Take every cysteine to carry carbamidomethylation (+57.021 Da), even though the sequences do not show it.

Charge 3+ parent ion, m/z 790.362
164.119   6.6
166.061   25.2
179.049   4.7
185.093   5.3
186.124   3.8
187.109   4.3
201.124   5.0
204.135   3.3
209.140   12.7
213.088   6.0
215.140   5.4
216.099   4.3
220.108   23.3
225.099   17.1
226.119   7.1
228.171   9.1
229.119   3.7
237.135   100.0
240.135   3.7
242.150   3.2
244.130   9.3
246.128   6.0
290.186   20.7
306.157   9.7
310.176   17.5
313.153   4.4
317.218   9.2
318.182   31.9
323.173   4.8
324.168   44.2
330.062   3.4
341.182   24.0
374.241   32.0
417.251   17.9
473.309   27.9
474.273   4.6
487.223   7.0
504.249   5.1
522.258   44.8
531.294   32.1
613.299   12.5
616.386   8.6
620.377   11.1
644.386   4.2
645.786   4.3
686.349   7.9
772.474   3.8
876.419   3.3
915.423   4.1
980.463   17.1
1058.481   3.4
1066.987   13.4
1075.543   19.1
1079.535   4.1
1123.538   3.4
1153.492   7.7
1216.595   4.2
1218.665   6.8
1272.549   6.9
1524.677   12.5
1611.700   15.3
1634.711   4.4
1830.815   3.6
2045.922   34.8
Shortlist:
#1 VHSPSGAVEECHVSELEPDKY: 90%
Calculated monoisotopic mass: 2368.0641 Da | Share of listed intensity explained: 51% | Backbone bonds with an ion: 8 of 20 | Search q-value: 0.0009 | Protein: Filamin-B (Flnb, Q80X90) | Location: 2323-2343 | Precursor neutral mass: 2368.064 Da | Cleavage: one end was not made by the enzyme | Order taken from the database: V1-H2, P4-V8, E9-C11, S14-E17, P18-D19, K20-Y21
Ion assignments: [(237.135, "b2"), (522.258, "y4"), (324.168, "b3"), (2045.922, "y18"), (341.182, "int. PDK"), (310.176, "y2"), (980.463, "y8"), (225.099, "int. HS"), (1066.987, "y19++"), (209.140, "a2"), (306.157, "b3-H2O"), (244.130, "int. DK"), (1153.492, "b11"), (1272.549, "b12-H2O"), (213.088, "int. PD"), (185.093, "int. SP"), (504.249, "y4-H2O"), (201.124, "int. VE-CO"), (1634.711, "y13"), (313.153, "int. PSGA"), (187.109, "int. VS"), (216.099, "int. SGA"), (645.786, "b12++"), (1216.595, "y10"), (915.423, "b17-H2O++"), (1079.535, "y9"), (229.119, "int. VE"), (1058.481, "y19-NH3++"), (876.419, "y7-NH3")]

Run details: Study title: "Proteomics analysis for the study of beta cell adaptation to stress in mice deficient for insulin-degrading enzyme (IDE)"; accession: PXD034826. The biological source of the sample is Mus musculus. Recorded for this sample: strain: NOD; material: pancreatic islets. Digestion: trypsin. These spectra were measured on timsTOF. These are deconvoluted peaks, so an ion of higher charge, the precursor included, can appear at its 1+ m/z.